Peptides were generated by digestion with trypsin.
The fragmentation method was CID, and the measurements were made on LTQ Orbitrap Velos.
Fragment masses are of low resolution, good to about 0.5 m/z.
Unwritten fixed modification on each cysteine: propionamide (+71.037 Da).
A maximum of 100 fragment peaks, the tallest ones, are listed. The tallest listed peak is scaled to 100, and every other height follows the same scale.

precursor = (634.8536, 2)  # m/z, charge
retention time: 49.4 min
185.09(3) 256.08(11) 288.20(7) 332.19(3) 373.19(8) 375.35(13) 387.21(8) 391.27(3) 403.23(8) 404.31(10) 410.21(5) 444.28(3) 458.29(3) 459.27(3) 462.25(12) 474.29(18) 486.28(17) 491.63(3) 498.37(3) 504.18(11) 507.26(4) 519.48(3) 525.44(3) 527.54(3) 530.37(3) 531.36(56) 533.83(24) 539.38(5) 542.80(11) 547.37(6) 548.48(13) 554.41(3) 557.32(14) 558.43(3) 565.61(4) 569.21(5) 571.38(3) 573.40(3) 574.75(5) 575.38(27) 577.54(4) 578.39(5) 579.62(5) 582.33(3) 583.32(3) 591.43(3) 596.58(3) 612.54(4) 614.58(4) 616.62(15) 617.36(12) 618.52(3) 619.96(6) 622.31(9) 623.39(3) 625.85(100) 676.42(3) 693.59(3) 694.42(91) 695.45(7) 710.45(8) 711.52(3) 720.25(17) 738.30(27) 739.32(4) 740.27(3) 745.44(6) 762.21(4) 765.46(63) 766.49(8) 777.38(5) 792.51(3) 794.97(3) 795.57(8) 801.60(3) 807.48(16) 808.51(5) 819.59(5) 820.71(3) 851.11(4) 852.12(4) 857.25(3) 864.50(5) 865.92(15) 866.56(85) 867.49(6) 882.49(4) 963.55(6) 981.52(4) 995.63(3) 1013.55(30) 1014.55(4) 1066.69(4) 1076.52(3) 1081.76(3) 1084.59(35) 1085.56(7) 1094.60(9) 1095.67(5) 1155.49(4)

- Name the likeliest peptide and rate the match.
  IAAFTAYGSVIR
Chance of being right: 99%
Other possibilities: none close

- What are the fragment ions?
  185.09 [b2]; 256.08 [b3]; 288.20 [y2]; 375.35 [a4]; 387.21 [y3]; 403.23 [b4]; 474.29 [y4]; 486.28 [b5-H2O]; 504.18 [b5]; 531.36 [y5]; 533.83 [y10-H2O++]; 542.80 [y10++]; 547.37 [a6]; 557.32 [b6-H2O]; 558.43 [b6-H2O isotope]; 575.38 [b6]; 625.85 [p-H2O++]; 676.42 [y6-H2O]; 694.42 [y6]; 695.45 [y6 isotope]; 710.45 [a7]; 738.30 [b7]; 739.32 [b7 isotope]; 765.46 [y7]; 766.49 [y7 isotope]; 777.38 [b8-H2O]; 864.50 [b9-H2O]; 866.56 [y8]; 867.49 [y8 isotope]; 882.49 [b9]; 963.55 [b10-H2O]; 981.52 [b10]; 995.63 [y9-H2O]; 1013.55 [y9]; 1014.55 [y9 isotope]; 1076.52 [b11-H2O]; 1084.59 [y10]; 1085.56 [y10 isotope]; 1094.60 [b11]; 1095.67 [b11 isotope]